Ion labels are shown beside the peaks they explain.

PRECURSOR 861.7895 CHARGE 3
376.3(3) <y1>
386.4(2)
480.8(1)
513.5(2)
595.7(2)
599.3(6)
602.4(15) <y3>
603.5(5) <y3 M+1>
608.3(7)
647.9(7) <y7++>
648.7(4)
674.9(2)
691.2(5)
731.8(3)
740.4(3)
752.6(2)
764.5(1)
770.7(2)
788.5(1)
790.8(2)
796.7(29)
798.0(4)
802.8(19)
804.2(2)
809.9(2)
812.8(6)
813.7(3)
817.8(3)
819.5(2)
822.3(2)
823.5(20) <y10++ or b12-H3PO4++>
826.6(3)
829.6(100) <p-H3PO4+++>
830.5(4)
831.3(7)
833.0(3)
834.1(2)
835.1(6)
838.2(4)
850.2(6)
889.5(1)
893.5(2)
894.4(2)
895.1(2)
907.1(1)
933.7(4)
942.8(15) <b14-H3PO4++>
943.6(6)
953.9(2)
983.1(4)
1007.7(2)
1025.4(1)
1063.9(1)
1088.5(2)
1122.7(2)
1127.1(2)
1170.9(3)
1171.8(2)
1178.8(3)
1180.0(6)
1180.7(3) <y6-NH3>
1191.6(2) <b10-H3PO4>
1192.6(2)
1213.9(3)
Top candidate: (+229.16)-RLPSSPASPS(+79.97)PK(+229.16)GT(+79.97)PEK(+229.16) [leaning] or (+229.16)-RLPSSPAS(+79.97)PSPK(+229.16)GT(+79.97)PEK(+229.16) [doubtful] or (+229.16)-RLPSS(+79.97)PASPSPK(+229.16)GT(+79.97)PEK(+229.16) [doubtful]
Positional isomers that this scan does not fully resolve.
Protein: Band 4.1-like protein 1 (Epb41l1, Q9Z2H5) | Residues: 537-553 | Observed mass: 2582.347 Da

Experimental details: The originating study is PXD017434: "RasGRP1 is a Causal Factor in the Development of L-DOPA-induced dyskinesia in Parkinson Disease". organism=Mus musculus. Recorded for this sample: material: striatum; treatment: L-DOPA; extract: phosphopeptide enrichment (Fe-NTA). Peptides were generated by digestion with trypsin. Acquisition details: instrument Orbitrap Fusion, fragmentation CID. Fragments were measured at unit resolution, so match them within 0.5 m/z.